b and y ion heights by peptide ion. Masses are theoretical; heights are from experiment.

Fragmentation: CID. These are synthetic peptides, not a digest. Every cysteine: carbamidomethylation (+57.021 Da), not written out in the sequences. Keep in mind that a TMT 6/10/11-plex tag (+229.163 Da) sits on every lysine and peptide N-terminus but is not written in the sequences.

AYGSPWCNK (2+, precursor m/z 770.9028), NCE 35
301.207|22.0% b1
376.276|14.0% y1
464.271|22.0% b2
467.244|4.0% y5^2
490.319|12.0% y2
510.760|2.0% y6^2
521.292|20.0% b3
539.271|1.0% y7^2
608.324|59.0% b4
620.803|2.0% y8^2
650.349|23.0% y3
705.377|2.0% b5
836.429|8.0% y4
891.456|11.0% b6
933.481|100.0% y5
1020.513|17.0% y6
1051.487|9.0% b7
1077.535|44.0% y7
1165.530|13.0% b8
1240.598|40.0% y8

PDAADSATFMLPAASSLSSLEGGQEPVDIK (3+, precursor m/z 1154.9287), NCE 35
376.276|17.0% y1
442.250|2.0% b2
489.360|13.0% y2
513.287|2.0% b3
529.308|2.0% y7^2
557.819|2.0% y8^2
584.324|3.0% b4
586.330|3.0% y9^2
604.387|14.0% y3
650.851|2.0% y10^2
699.351|6.0% b5
703.455|2.0% y4
707.393|1.0% y11^2
750.909|2.0% y12^2
786.383|5.0% b6
794.425|7.0% y13^2
800.508|80.0% y5
850.967|2.0% y14^2
857.420|9.0% b7
894.483|2.0% y15^2
929.551|48.0% y6
937.999|3.0% y16^2
958.468|13.0% b8
973.518|5.0% y17^2
1009.036|4.0% y18^2
1057.609|24.0% y7
1105.536|25.0% b9
1114.631|30.0% y8
1171.652|31.0% y9
1179.625|3.0% y21^2
1236.577|35.0% b10
1253.159|2.0% y22^2
1300.695|20.0% y10
1303.683|3.0% y23^2
1339.201|1.0% y24^2
1349.661|100.0% b11
1382.717|2.0% y25^2
1413.779|5.0% y11
1440.231|2.0% y26^2
1446.714|4.0% b12
1475.750|2.0% y27^2
1500.811|6.0% y12
1511.268|5.0% y28^2
1517.751|6.0% b13
1568.781|2.0% y29^2
1587.843|4.0% y13
1588.788|9.0% b14
1675.820|4.0% b15
1762.852|1.0% b16
1875.936|3.0% b17
1962.968|1.0% b18

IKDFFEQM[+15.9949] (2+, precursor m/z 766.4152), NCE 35
294.112|2.0% y2
343.254|3.0% b1
481.807|5.0% b4^2
555.342|10.0% b5^2
570.223|2.0% y4
619.863|45.0% b6^2
683.892|100.0% b7^2
700.512|6.0% b2
717.291|17.0% y5
815.539|38.0% b3
962.608|4.0% b4
1109.676|7.0% b5
1189.576|4.0% y7
1238.719|12.0% b6
1366.777|3.0% b7

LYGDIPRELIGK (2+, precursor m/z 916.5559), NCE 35
343.254|9.0% b1
376.276|5.0% y1
433.297|12.0% y2
472.808|2.0% y6^2
506.318|6.0% b2
521.335|8.0% y7^2
522.806|1.0% b7^2
546.381|6.0% y3
563.339|3.0% b3
577.877|73.0% y8^2
635.390|1.0% y9^2
643.869|1.0% b9^2
659.465|8.0% y4
663.901|2.0% y10^2
678.366|100.0% b4
700.411|2.0% b10^2
728.922|2.0% b11^2
745.432|6.0% y11^2
788.508|8.0% y5
791.450|17.0% b5
888.503|3.0% b6
944.609|3.0% y6
1041.662|27.0% y7
1044.604|4.0% b7
1154.746|86.0% y8
1173.646|5.0% b8
1269.773|4.0% y9
1286.731|3.0% b9
1326.794|10.0% y10
1399.815|9.0% b10
1456.836|4.0% b11
1489.858|17.0% y11

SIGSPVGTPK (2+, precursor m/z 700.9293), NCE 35
317.202|22.0% b1
376.276|12.0% y1
430.286|20.0% b2
473.328|100.0% y2
486.290|1.0% y8^2
487.308|23.0% b3
574.340|75.0% b4
631.398|38.0% y4
671.393|4.0% b5
730.466|4.0% y5
770.461|31.0% b6
827.482|95.0% b7
914.551|14.0% y7
928.530|50.0% b8
971.572|38.0% y8
1025.583|2.0% b9
1084.656|13.0% y9

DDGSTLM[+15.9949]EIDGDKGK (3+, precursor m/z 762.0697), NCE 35
345.197|6.0% b1
376.276|7.0% y1
395.781|66.0% y3^2
433.297|6.0% y2
453.295|2.0% y4^2
460.224|21.0% b2
481.805|100.0% y5^2
517.246|3.0% b3
539.319|5.0% y6^2
595.861|15.0% y7^2
604.278|2.0% b4
660.382|4.0% y8^2
705.325|7.0% b5
733.900|8.0% y9^2
790.555|5.0% y3
818.409|6.0% b6
840.966|1.0% y11^2
884.482|2.0% y12^2
905.582|2.0% y4
912.992|23.0% y13^2
926.456|5.0% b13^2
954.967|4.0% b14^2
962.604|7.0% y5
965.445|2.0% b7
970.506|10.0% y14^2
1077.630|5.0% y6
1094.487|7.0% b8
1190.714|1.0% y7
1207.571|1.0% b9
1322.598|23.0% b10
1494.647|10.0% b12

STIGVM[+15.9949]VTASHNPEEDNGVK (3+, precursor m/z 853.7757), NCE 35
376.276|13.3% y1
418.250|4.4% b2
475.344|2.2% y2
531.334|6.7% b3
532.366|8.9% y3
558.790|4.4% y8^2
588.355|6.7% b4
615.812|4.4% y9^2
646.409|31.1% y4
665.355|8.9% b11^2
684.341|13.3% y10^2
687.424|13.3% b5
722.377|100.0% b12^2
727.857|6.7% y11^2
761.435|15.6% y5
763.376|4.4% y12^2
770.903|6.7% b13^2
813.900|4.4% y13^2
834.459|15.6% b6
835.424|11.1% b14^2
890.478|11.1% y6
899.946|11.1% b15^2
933.528|6.7% b7
957.459|22.2% b16^2
1014.481|6.7% b17^2
1014.997|2.2% y17^2
1019.521|4.4% y7
1034.575|6.7% b8
1042.991|6.7% b18^2
1092.526|13.3% b19^2
1105.612|11.1% b9
1116.573|97.8% y8
1192.645|15.6% b10
1230.616|20.0% y9
1329.703|4.4% b11
1367.675|4.4% y10
1443.746|2.2% b12
1454.707|2.2% y11

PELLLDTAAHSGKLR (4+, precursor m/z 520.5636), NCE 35
175.119|1.0% y1
309.529|4.0% y6^3
333.208|4.0% y7^3
351.745|2.0% y4^2
356.887|5.0% y8^3
390.570|26.0% y9^3
395.261|9.0% y5^2
428.912|19.0% y10^3
456.266|8.0% b2
463.790|17.0% y6^2
466.607|33.0% y11^3
499.309|47.0% y7^2
504.302|9.0% y12^3
534.827|33.0% y8^2
569.350|36.0% b3
585.351|46.0% y9^2
598.017|1.0% b13^3
635.712|6.0% b14^3
642.865|100.0% y10^2
645.461|2.0% y3
645.866|3.0% b10^2
682.434|54.0% b4
689.382|1.0% b11^2
699.407|26.0% y11^2
702.482|3.0% y4
755.949|3.0% y12^2
795.518|8.0% b5
910.545|6.0% b6

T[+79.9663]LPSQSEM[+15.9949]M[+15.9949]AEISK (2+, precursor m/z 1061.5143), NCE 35
376.276|14.0% y1
411.184|31.0% b1
463.308|32.0% y2
524.268|27.0% b2
576.392|26.0% y3
621.321|3.0% b3
705.434|10.0% y4
708.353|3.0% b4
751.357|1.0% y11^2
776.472|16.0% y5
799.884|13.0% y12^2
836.412|15.0% b5
856.426|6.0% y13^2
923.507|9.0% y6
1052.486|9.0% b7
1070.542|5.0% y7
1199.585|10.0% y8
1286.617|25.0% y9
1346.557|4.0% b9
1414.676|5.0% y10
1417.594|6.0% b10
1501.708|3.0% y11
1546.637|11.0% b11
1598.760|100.0% y12
1659.721|10.0% b12
1711.844|34.0% y13
1746.753|1.0% b13

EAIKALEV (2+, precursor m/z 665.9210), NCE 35
359.213|8.0% b1
360.213|1.0% y3
430.250|7.0% b2
431.250|1.0% y4
451.300|16.0% y6^2
486.818|31.0% y7^2
543.334|67.0% b3
607.381|100.0% b7^2
788.508|9.0% y5
900.592|1.0% b4
901.592|5.0% y6
972.629|9.0% y7
1084.713|1.0% b6

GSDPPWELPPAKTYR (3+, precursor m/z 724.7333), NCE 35
374.224|2.0% b2
489.251|49.0% b3
531.319|8.0% y7^2
586.303|4.0% b4
587.861|5.0% y8^2
652.382|1.0% y9^2
745.422|1.0% y10^2
793.948|6.0% y11^2
842.475|100.0% y12^2
869.435|2.0% b6
964.578|4.0% y6
998.478|5.0% b7
999.540|4.0% b14^2
1061.630|17.0% y7
1111.562|3.0% b8
1174.715|2.0% y8

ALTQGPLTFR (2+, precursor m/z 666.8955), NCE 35
301.207|67.0% b1
322.187|10.3% y2
345.700|1.0% y6^2
414.291|66.0% b2
423.235|13.4% y3
515.339|43.3% b3
516.795|7.2% y9^2
536.319|1.0% y4
633.372|25.8% y5
643.398|59.8% b4
690.393|61.9% y6
700.419|85.5% b5
797.472|6.2% b6
818.452|47.4% y7
910.556|60.8% b7
919.500|100.0% y8
1011.604|40.2% b8
1032.584|82.5% y9
1158.672|19.6% b9